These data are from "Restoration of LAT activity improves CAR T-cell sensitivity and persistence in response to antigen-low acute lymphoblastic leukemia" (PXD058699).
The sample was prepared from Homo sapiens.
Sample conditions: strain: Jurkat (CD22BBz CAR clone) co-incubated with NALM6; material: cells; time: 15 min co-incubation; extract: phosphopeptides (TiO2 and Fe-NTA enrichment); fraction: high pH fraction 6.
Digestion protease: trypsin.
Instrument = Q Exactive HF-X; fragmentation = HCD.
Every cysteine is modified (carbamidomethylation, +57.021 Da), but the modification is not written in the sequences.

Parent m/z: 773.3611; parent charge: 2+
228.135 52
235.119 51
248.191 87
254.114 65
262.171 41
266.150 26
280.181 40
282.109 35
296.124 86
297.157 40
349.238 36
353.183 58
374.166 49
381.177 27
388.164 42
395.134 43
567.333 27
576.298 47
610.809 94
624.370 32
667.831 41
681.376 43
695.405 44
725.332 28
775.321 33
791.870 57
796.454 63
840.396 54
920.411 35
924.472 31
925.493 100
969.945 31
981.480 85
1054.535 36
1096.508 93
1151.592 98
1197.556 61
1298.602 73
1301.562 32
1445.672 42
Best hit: LNS[Phospho]PEETAFQTPK[Label:2H(4)]
Probability correct: 0.99
Modified residues: phosphorylation on S3 and a SILAC label on K13; Molecular formula: C64H97[2H]4N16O26P; Share of listed intensity explained: 41%; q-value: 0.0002; Protein match: Nucleoporin NDC1 (NDC1, Q9BTX1); Protein's organism: Homo sapiens; Observed mass: 1544.708 Da; Order taken from the database: L1-N2, F9-Q10, P12-K13
Peak labels: {"248.191": "y2", "349.238": "y3", "624.370": "y5", "695.405": "y6", "796.454": "y7", "925.493": "y8", "1054.535": "y9", "1151.592": "y10", "576.298": "y10^2", "228.135": "b2", "395.134": "b3", "1301.562": "y11-17", "610.809": "y11-98^2", "667.831": "y12-98^2", "297.157": "b3-98"}